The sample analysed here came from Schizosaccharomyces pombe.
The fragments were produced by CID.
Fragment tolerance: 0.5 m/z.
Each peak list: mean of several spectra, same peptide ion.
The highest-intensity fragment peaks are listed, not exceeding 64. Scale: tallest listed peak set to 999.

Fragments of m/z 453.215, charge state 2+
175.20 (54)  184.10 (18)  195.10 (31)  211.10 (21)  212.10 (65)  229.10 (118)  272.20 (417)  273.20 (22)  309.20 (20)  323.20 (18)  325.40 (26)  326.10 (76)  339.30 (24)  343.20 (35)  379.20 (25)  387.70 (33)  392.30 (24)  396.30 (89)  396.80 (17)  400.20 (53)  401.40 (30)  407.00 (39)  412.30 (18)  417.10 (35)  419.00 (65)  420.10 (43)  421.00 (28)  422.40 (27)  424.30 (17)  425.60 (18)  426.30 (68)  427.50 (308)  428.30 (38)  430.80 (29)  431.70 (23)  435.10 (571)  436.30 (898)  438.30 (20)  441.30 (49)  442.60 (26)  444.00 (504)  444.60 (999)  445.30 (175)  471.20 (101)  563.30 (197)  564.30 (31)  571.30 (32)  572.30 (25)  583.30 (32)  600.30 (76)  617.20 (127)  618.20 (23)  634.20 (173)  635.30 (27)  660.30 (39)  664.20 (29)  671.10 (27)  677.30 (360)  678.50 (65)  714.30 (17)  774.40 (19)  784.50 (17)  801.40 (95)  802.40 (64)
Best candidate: NNNQYPR (99%)
Mods: none; Formula: C37H56N14O13; Protein match: Saccharopine dehydrogenase [NAD(+), L-lysine-forming] (lys3, Q09694); Taxon: Schizosaccharomyces pombe; Residues the ladder does not order: none
Matched peaks:
y1 +R	175.20
y2 +P	272.20
y3 +Y	435.10
y4 +Q	563.30
y5 +N	677.30
y6²⁺ +N	396.30
b2 +NN	229.10
b3 +N	343.20
b4 +Q	471.20
b5 +Y	634.20
y5-NH3	660.30
b2-H2O	211.10
b2-NH3	212.10
b3-NH3	326.10
b5-NH3	617.20
b6-NH3	714.30
p-H2O²⁺	444.60
y4+i	564.30
b5-NH3+i	618.20
b5+i	635.30